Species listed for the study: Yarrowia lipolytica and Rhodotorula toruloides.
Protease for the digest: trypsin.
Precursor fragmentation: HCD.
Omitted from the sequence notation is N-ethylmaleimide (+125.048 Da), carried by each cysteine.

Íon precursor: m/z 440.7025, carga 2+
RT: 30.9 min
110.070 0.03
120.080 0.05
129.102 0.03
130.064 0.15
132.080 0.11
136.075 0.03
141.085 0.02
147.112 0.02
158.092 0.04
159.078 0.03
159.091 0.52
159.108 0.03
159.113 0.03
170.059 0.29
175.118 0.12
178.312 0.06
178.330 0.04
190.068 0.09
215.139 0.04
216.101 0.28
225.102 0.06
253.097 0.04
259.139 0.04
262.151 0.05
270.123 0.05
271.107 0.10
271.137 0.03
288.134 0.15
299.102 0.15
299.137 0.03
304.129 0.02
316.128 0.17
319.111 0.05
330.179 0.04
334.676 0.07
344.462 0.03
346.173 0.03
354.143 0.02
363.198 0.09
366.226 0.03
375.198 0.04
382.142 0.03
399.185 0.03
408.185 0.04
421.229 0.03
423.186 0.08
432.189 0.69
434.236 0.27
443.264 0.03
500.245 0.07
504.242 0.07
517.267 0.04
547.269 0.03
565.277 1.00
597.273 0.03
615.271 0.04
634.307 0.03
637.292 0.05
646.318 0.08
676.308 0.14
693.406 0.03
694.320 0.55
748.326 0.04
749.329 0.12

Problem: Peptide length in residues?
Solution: 7 residues long.

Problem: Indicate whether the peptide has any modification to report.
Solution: None.

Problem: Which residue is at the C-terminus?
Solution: R (arginine).

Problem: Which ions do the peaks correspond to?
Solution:
175.118	y1
262.151	y2
363.198	y3
434.236	y4
565.277	y5
694.320	y6
316.128	b2
158.092	y1-NH3
346.173	y3-NH3
547.269	y5-H2O
676.308	y6-H2O
288.134	a2
432.189	parent-NH3 2+
159.091	imm W

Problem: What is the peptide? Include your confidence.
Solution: WEMATSR - high

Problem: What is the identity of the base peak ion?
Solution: The peak at m/z 565.277 is the ion y5, which here means the last 5 residues (MATSR), charge 1+.